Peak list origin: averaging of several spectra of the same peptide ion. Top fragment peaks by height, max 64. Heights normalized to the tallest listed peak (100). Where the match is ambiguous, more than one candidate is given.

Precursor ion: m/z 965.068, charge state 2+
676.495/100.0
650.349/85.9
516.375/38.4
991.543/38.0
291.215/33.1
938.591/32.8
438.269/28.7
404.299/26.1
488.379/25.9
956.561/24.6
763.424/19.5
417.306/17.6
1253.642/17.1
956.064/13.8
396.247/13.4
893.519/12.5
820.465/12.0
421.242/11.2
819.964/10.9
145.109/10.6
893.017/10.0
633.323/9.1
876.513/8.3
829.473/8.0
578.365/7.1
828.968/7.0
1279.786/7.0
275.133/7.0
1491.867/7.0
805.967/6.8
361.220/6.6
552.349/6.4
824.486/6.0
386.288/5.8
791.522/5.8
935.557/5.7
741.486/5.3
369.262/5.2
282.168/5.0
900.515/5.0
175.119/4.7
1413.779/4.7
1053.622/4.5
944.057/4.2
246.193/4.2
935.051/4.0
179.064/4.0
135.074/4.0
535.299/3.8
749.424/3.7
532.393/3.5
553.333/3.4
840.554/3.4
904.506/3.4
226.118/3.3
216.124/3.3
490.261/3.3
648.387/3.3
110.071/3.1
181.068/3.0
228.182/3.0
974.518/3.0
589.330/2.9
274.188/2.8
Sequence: [iTRAQ4plex]-HRPDLIDFDK[iTRAQ4plex]LK[iTRAQ4plex] 0.99
Mods: an iTRAQ 4-plex tag on the N-terminus, an iTRAQ 4-plex tag on K10 and an iTRAQ 4-plex tag on K12; Calculated monoisotopic mass: 1928.1209 Da; Bond coverage: 9 of 11; Order not shown by the fragments: P3-D4
Interpreted peaks:
* 676.495 = y3
* 650.349 = b4
* 991.543 = b7
* 291.215 = y1
* 938.591 = y5
* 438.269 = b2
* 404.299 = y2
* 956.561 = parent-17^2+
* 1253.642 = b9
* 956.064 = parent-18^2+
* 820.465 = b11^2+ 13C
* 421.242 = b2-17
* 819.964 = b11^2+
* 145.109 = intact tag
* 633.323 = b4-17
* 876.513 = b6
* 1279.786 = y8
* 1491.867 = y10
* 824.486 = y11^2+
* 386.288 = y2-18
* 791.522 = y4
* 282.168 = b1
* 1053.622 = y6
* 535.299 = int. FDK[iTRAQ4plex]
* 648.387 = int. FDK[iTRAQ4plex]L
* 110.071 = immonium H
* 974.518 = b7-17
* 274.188 = y1-17

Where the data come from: Organism of origin: Plasmodium falciparum. Precursor fragmentation: HCD.